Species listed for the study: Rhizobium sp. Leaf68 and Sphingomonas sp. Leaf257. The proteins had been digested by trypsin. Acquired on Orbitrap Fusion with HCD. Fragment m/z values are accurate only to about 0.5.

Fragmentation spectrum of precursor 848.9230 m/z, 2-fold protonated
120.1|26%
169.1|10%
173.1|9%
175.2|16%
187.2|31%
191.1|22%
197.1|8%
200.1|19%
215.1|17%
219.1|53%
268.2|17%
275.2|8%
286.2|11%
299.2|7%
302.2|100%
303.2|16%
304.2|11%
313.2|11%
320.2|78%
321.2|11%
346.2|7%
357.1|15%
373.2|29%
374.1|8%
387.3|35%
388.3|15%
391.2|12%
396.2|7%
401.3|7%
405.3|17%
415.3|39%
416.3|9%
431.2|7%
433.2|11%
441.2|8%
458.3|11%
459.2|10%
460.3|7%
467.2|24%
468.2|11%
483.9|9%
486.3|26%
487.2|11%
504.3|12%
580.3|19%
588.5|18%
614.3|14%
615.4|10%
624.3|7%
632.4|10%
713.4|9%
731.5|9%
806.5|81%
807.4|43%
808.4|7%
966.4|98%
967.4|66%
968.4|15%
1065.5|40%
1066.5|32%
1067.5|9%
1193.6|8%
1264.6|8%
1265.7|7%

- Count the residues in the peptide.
  A total of 14 residues.

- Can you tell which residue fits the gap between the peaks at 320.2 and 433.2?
  The two peaks differ by 113.0; this matches leucine or isoleucine (L/I), residue mass 113.1.

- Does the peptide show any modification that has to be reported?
  Yes, the peptide is modified: carbamidomethylation on C8.

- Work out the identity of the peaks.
  175.2 -> y1, 191.1 -> a2, 219.1 -> b2, 286.2 -> y2-H2O, 302.2 -> b3-H2O, 304.2 -> y2, 320.2 -> b3, 405.3 -> a4, 415.3 -> b4-H2O, 416.3 -> b4-H2O iso1, 433.2 -> b4, 467.2 -> y3, 483.9 -> y7²⁺, 486.3 -> b5-H2O, 487.2 -> b5-H2O iso1, 504.3 -> b5, 580.3 -> y4, 614.3 -> b6-H2O, 632.4 -> b6, 713.4 -> b7-H2O, 731.5 -> b7, 806.5 -> y6, 807.4 -> y6 iso1, 966.4 -> y7, 967.4 -> y7 iso1, 1065.5 -> y8, 1066.5 -> y8 iso1, 1193.6 -> y9, 1264.6 -> y10, 1265.7 -> y10 iso1

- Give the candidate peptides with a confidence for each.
  1. FATIAQVC[Carbamidomethyl]PELYER (prob. 99%)

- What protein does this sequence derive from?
  Aminotransferase (SB4_03900, A0A147J1H0, Sphingomonas sanguinis), residues 216 to 229; the same sequence is also encoded elsewhere (other genes: 3).